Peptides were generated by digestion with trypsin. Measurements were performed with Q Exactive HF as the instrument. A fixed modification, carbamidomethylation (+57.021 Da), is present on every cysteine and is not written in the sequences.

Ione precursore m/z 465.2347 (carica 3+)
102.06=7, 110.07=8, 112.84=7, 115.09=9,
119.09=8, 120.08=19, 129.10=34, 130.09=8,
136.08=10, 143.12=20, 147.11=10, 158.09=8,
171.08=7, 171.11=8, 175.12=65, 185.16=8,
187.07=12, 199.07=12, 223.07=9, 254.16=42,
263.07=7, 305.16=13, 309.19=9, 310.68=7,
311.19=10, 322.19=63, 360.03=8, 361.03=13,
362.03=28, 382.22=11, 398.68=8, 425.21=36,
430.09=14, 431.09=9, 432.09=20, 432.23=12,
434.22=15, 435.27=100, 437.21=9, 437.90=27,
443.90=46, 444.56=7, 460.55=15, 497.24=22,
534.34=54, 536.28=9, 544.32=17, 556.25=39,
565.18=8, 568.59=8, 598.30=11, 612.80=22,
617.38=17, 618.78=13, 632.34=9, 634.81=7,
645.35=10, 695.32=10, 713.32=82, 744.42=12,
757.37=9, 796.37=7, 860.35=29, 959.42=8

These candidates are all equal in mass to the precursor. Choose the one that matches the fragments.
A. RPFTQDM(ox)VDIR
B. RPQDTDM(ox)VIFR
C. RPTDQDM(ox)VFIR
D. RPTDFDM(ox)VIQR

Selected: B, RPQDTDM(ox)VIFR. Matching b and y ions: 3 for A, 11 for B, 8 for C and 2 for D.

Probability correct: 0.99
Matched peaks: 120.08 immonium F, 158.09 y1-NH3+, 175.12 y1+, 254.16 b2+, 263.07 internal DM(ox), 305.16 y2-NH3+, 322.19 y2+, 382.22 b3+, 435.27 y3+, 443.90 parent-CH4SO+++, 497.24 b4+, 534.34 y4+, 598.30 b5+, 617.38 y5-CH4SO+, 695.32 b6-H2O+, 713.32 b6+, 860.35 b7+, 959.42 b8+